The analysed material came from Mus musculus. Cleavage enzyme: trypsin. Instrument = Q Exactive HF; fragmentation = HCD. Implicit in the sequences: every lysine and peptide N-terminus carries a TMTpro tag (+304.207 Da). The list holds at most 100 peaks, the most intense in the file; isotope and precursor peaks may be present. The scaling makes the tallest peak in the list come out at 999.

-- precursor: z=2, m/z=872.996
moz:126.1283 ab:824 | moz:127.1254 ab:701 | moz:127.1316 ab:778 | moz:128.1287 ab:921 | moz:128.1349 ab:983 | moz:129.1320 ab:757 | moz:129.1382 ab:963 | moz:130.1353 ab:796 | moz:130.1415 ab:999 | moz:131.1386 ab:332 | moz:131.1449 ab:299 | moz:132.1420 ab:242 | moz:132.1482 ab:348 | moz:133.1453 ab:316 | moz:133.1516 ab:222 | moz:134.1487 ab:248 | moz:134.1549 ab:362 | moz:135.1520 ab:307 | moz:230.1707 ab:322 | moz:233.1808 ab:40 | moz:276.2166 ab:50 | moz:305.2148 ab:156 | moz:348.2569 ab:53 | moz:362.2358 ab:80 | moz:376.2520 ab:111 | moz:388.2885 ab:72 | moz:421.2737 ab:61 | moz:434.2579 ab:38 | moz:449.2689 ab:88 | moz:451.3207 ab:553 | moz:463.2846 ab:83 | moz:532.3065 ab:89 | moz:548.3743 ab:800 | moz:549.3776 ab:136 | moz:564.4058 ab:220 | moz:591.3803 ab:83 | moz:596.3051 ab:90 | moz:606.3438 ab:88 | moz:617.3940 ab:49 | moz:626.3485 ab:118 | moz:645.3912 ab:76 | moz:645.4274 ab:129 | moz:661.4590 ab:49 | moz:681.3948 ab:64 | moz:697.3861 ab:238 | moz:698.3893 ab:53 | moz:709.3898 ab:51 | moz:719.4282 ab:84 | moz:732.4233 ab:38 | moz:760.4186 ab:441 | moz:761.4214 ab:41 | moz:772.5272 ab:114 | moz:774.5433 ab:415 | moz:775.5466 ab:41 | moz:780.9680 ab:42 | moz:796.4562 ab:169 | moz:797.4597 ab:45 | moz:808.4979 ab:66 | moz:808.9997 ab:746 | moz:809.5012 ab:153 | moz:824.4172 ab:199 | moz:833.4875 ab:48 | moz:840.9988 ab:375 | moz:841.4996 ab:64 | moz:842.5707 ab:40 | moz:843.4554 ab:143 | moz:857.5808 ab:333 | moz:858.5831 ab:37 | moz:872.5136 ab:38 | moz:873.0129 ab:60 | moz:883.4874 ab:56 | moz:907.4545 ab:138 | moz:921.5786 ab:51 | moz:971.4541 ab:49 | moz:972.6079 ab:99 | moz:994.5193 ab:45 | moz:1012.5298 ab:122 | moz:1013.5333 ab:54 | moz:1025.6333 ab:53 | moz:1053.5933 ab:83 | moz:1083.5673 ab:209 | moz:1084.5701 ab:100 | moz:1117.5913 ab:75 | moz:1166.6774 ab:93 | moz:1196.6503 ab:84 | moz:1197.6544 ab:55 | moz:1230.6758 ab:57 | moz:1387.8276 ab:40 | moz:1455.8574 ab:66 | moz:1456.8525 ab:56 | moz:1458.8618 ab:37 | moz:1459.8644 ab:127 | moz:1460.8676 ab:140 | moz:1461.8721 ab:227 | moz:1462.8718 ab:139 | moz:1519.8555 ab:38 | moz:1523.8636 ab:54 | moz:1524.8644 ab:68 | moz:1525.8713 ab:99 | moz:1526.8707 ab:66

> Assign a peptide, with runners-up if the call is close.
GSM[Oxidation]IDM[Oxidation]PLLK (confidence 0.99)

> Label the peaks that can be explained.
451.32 y1, 564.41 y2, 774.54 y4, 921.58 y5, 362.24 b1, 449.27 b2, 596.31 b3, 709.39 b4, 824.42 b5, 971.45 b6, 857.58 y5-64, 972.61 y6-64, 532.31 b3-64, 645.39 b4-64, 760.42 b5-64, 907.45 b6-64, 1117.59 b8-64, 1230.68 b9-64, 421.27 a2, 681.39 a4, 841.00 precursor-64^2+, 305.21 tag ion, 126.13 reporter, 127.13 reporter, 127.13 reporter, 128.13 reporter, 128.13 reporter, 129.13 reporter, 129.14 reporter, 130.14 reporter, 130.14 reporter, 131.14 reporter, 131.14 reporter, 132.14 reporter, 132.15 reporter, 133.15 reporter, 133.15 reporter, 134.15 reporter, 134.15 reporter, 135.15 reporter, 761.42 b5-64 isotope, 775.55 y4 isotope, 841.50 precursor-64^2+ isotope, 858.58 y5-64 isotope
Looks chimeric with: ASYAVSEAIPK [z=2] - 463.28 b2, 548.37 y2, 626.35 b3, 661.46 y3, 697.39 b4, 796.46 b5, 883.49 b6, 1012.53 b7, 1083.57 b8, 1196.65 b9